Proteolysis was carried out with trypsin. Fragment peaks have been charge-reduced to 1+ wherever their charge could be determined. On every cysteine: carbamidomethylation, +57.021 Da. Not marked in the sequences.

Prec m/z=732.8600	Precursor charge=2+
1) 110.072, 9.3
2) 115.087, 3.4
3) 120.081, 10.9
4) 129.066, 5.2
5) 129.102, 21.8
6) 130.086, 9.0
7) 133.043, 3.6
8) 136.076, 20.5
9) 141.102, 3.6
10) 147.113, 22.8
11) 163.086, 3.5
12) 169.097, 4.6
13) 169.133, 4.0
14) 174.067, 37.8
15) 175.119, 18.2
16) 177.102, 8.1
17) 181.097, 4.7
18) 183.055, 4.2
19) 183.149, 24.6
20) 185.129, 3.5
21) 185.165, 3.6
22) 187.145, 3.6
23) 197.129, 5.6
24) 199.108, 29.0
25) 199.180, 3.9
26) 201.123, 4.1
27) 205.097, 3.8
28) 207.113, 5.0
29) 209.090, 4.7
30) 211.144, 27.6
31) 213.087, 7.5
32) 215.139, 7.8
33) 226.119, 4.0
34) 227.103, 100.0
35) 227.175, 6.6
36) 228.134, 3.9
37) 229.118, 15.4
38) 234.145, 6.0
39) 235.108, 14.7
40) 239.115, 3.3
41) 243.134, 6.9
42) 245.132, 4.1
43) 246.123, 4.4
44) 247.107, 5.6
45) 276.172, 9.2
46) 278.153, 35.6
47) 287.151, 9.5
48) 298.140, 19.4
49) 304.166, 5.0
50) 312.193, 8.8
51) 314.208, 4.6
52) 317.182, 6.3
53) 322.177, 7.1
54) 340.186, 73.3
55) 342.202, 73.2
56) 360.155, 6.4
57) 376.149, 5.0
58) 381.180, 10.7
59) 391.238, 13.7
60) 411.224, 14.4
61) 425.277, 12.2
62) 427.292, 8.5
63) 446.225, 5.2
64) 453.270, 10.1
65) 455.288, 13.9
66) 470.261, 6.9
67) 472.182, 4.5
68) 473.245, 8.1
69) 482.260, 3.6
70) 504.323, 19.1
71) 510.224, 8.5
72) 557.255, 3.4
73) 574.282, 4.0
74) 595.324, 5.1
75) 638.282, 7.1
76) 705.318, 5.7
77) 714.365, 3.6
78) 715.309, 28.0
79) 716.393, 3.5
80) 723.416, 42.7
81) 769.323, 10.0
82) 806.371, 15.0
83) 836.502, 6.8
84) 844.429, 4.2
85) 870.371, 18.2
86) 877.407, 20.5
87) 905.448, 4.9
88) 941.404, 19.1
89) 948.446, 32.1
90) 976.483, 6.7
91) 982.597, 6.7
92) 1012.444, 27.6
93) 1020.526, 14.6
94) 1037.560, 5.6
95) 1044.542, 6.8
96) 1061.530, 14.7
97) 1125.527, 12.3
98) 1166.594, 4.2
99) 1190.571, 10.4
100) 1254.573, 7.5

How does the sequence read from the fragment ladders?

Precursor m/z 732.8600, charge 2+, neutral mass 1463.705 Da.

The y series goes from the C-terminus, and its starting value is water plus a proton (19.018):
y1 147.113: +128.095 = K
y2 234.145: +87.032 = S
y3 381.180: +147.035 = M(+15.99)
y4 510.224: +129.044 = E
y5 638.282: +128.058 = Q
y6 769.323: +131.041 = M
y7 870.371: +101.048 = T
y8 941.404: +71.033 = A
y9 1012.444: +71.040 = A
y10 1125.527: +113.083 = L/I
y11 1254.573: +129.046 = E
Whole peptide (MH+) minus the last y ion: 210.14 = a mass that would fit L/I + P

Reading from the N-terminal end, the b series starts at a proton (1.007):
b2 211.144: +210.137 = a mass that would fit L/I + P
b3 340.186: +129.042 = E
b4 453.270: +113.084 = L/I

These singly charged ions give only part of the sequence: (210.137 Da)ELAATMQEM(+15.99)SK. Read L as L or I.

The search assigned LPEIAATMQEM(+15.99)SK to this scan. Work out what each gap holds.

LP accounts for the 210.137 gap (calc. 210.137).
Calculated mass 1463.700 Da; observed 1463.705 Da.

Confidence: very high
Fragment matches:
y1 147.113
y2 234.145
y3 381.180
y4 510.224
y5 638.282
y6 769.323
y7 870.371
y8 941.404
y9 1012.444
y10 1125.527
y11 1254.573
b2 211.144
b3 340.186
b4 453.270
y1-H2O 129.102
y1-NH3 130.086
y3-CH4SO 317.182
y4-CH4SO 446.225
y5-CH4SO 574.282
y7-CH4SO 806.371
y8-CH4SO 877.407
y9-CH4SO 948.446
y10-CH4SO 1061.530
y11-CH4SO 1190.571
b3-H2O 322.177
a2 183.149
a3 312.193
a4 425.277
int. PEIA 411.224
int. PEIAA 482.260